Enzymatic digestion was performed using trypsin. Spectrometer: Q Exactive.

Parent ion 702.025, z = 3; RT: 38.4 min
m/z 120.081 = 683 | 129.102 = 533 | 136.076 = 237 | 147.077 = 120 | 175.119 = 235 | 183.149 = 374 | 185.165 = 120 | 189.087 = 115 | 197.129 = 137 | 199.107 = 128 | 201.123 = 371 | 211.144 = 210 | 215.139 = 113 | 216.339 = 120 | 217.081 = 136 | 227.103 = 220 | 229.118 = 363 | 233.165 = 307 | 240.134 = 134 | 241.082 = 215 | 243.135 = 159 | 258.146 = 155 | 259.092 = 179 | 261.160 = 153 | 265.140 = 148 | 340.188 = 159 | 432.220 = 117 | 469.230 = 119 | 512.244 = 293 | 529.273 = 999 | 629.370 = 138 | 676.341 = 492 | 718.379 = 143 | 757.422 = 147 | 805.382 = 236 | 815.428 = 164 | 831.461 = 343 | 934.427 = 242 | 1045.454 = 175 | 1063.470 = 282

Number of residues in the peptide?
Its length is 18 residues.

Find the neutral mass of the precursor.
2103.053 Da, obtained as 3 × (m/z − 1.00728).

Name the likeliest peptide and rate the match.
FIEKEALPIEEEFPEGAR
How sure: high

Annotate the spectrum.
{"F immonium": 120.081, "y1": 175.119, "int LP-CO": 183.149, "int PE-CO": 199.107, "int LP": 211.144, "int IE-CO": 215.139, "int PE": 227.103, "a2": 233.165, "int EK-H2O": 240.134, "int EE-H2O": 241.082, "int IE": 243.135, "int EK": 258.146, "int EE": 259.092, "b2": 261.160, "y5(2+)": 265.140, "int PIE": 340.188, "y4": 432.220, "int PIEE": 469.230, "y5-NH3": 512.244, "y5": 529.273, "y6": 676.341, "b6": 718.379, "y7": 805.382, "b7": 831.461, "y8": 934.427, "y9-H2O": 1045.454, "y9": 1063.470}

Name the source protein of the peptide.
5'-3' exoribonuclease 1 (AA0117_g2795, A0A4Q4NPD8, Alternaria alternata), residues 909 to 926.